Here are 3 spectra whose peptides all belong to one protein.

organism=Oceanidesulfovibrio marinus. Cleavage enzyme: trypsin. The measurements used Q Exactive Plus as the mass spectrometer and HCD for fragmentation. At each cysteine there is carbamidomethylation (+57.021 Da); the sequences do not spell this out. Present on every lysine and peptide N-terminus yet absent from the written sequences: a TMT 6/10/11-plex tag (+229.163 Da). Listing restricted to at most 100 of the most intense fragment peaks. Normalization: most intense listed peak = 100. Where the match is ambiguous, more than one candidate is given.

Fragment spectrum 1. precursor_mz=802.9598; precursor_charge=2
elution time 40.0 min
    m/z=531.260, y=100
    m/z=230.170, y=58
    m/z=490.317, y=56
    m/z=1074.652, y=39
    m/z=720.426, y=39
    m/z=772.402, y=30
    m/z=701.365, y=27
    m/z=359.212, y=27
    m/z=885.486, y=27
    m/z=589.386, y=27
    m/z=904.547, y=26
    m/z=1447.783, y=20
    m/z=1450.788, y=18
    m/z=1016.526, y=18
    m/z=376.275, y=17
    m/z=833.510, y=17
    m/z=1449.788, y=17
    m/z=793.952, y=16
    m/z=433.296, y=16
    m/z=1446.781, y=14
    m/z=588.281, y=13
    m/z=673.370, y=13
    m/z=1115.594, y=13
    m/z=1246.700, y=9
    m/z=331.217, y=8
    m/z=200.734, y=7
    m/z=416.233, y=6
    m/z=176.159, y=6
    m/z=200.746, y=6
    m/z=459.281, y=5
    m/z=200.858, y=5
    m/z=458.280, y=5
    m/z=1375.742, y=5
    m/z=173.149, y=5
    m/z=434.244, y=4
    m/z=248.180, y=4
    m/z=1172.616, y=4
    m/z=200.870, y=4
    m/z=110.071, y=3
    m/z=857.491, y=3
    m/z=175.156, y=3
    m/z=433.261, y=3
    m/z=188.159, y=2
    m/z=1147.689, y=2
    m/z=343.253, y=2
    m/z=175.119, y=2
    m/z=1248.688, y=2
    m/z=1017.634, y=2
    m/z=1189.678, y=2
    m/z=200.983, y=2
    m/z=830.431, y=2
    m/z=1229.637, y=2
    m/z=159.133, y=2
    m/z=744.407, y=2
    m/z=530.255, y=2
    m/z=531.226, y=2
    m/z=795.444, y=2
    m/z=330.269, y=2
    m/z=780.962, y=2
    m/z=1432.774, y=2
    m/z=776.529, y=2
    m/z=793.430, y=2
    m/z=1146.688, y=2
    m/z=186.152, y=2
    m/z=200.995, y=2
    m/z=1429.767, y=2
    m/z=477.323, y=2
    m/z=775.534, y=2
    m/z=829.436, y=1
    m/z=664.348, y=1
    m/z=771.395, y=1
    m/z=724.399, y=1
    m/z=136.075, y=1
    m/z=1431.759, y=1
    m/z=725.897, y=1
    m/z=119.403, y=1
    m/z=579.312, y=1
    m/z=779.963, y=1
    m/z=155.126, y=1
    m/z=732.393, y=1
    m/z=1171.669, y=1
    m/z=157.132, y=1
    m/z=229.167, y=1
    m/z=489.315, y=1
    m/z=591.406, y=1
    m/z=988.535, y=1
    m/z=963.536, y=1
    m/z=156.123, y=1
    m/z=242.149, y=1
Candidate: EGDGIAIMVGGK - confident
Peak assignments: y1 (376.275), y2 (433.296), y3 (490.317), y4 (589.386), y5 (720.426), y6 (833.510), y7 (904.547), y8 (1017.634), y9 (1074.652), y10 (1189.678), y11 (1246.700), b1 (359.212), b2 (416.233), b3 (531.260), b4 (588.281), b5 (701.365), b6 (772.402), b7 (885.486), b8 (1016.526), b9 (1115.594), b10 (1172.616), b11 (1229.637), y10-H2O (1171.669), a1 (331.217), a5 (673.370), a6 (744.407), a7 (857.491), a8 (988.535), precursor-H2O^2+ (793.952), GIA internal (242.149), cleaved tag (230.170)

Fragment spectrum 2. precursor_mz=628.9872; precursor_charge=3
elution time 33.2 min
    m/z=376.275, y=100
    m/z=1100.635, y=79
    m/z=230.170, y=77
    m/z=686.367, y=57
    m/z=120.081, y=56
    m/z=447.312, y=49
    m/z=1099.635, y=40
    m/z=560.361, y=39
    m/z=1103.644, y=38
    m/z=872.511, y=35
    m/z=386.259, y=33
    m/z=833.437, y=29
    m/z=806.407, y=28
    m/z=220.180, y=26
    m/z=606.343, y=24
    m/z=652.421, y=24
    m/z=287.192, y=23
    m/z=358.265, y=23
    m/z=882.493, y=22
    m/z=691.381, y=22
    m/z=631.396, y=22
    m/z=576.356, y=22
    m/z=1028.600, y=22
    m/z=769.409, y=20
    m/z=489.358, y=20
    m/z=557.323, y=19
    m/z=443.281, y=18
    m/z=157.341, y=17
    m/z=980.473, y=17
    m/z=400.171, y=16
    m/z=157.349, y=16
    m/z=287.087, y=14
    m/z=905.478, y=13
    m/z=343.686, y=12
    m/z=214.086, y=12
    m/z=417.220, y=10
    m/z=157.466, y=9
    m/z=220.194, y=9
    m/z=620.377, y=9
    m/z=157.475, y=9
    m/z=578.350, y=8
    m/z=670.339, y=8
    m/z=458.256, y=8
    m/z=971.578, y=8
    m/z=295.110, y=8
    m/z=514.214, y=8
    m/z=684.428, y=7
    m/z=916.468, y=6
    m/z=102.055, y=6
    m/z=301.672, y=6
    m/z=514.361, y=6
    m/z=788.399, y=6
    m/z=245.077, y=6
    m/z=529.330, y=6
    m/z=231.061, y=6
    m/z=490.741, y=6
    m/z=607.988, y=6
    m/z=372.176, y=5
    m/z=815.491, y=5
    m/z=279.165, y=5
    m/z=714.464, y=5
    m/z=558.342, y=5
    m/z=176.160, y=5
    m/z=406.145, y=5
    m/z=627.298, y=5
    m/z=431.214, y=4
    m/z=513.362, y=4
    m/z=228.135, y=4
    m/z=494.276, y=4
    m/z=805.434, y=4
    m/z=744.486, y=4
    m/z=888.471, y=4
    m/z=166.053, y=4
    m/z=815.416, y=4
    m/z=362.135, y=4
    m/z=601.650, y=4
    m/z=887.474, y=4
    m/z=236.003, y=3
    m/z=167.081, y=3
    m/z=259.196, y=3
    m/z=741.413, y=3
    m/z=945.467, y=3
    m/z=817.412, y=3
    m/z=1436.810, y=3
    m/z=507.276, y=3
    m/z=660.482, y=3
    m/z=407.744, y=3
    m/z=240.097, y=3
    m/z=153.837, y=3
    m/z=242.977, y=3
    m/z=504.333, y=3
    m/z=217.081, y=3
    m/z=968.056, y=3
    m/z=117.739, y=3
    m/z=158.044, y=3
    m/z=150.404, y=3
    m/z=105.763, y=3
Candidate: NNVEFM[Oxidation]VDDEAK - confident
Peak assignments: y1 (376.275), y2 (447.312), y3 (576.356), y4 (691.381), y5 (806.407), y6 (905.478), b2 (458.256), b3 (557.323), b4 (686.367), b5 (833.437), b6 (980.473), y1-H2O (358.265), y3-H2O (558.342), y5-H2O (788.399), y6-H2O (887.474), b6-CH4SO (916.468), a3 (529.330), M[Oxidation]VD internal (362.135), E immonium (102.055), F immonium (120.081), cleaved tag (230.170), y6-H2O iso1 (888.471)
Looks chimeric with: GVGYYIK/2 at m/z 629.38, with b2 (386.259), b3 (443.281), y2 (489.358), b4 (606.343), y3 (652.421), b5 (769.409), y4 (815.491), y5 (872.511), b6 (882.493), y6 (971.578)

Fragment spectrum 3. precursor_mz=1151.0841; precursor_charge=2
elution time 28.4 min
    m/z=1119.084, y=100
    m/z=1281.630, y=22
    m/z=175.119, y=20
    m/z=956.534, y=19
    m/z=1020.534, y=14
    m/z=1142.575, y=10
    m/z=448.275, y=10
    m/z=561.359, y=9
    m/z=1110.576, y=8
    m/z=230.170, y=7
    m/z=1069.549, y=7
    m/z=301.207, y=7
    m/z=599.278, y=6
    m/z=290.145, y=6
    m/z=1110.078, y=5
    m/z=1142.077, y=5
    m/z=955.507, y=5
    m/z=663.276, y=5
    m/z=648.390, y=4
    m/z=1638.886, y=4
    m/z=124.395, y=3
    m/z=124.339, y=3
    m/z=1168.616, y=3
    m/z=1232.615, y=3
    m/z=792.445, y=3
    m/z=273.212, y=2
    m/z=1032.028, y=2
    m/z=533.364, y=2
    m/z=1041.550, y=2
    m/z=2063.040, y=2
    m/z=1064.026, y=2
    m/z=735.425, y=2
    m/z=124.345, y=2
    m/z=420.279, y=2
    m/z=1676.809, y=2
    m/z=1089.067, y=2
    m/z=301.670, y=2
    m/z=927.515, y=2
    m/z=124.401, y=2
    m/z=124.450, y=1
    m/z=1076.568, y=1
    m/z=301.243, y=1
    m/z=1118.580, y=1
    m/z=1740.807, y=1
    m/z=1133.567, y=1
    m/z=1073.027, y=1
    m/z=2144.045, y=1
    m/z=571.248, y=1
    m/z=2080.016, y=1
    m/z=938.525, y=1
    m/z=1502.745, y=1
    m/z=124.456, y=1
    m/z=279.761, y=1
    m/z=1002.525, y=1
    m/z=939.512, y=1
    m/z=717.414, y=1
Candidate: AFISSGYNPDKPM[Oxidation]EDR - confident
Peak assignments: y1 (175.119), y2 (290.145), y5 (663.276), y6 (1020.534), y8 (1232.615), y13 (1740.807), b1 (301.207), b2 (448.275), b3 (561.359), b4 (648.390), b5 (735.425), b6 (792.445), b7 (955.507), b8 (1069.549), b10 (1281.630), b11 (1638.886), b15^2+ (1064.026), y5-CH4SO (599.278), y6-CH4SO (956.534), y6-H2O (1002.525), y8-CH4SO (1168.616), y11-CH4SO (1502.745), y13-CH4SO (1676.809), b5-H2O (717.414), b15-CH4SO (2063.040), a1 (273.212), a2 (420.279), a3 (533.364), a7 (927.515), a8 (1041.550), precursor-CH4SO^2+ (1119.084), precursor-H2O^2+ (1142.077), precursor-NH3^2+ (1142.575), cleaved tag (230.170)

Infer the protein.
Dissimilatory-type sulfite reductase subunit beta (dsrB, A0A6P1ZKV4).

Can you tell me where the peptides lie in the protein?
AFISSGYNPDKPMEDR (2-17), NNVEFMVDDEAK (99-110), EGDGIAIMVGGK (277-288).

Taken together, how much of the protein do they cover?
40 of the 386 residues, or 10%.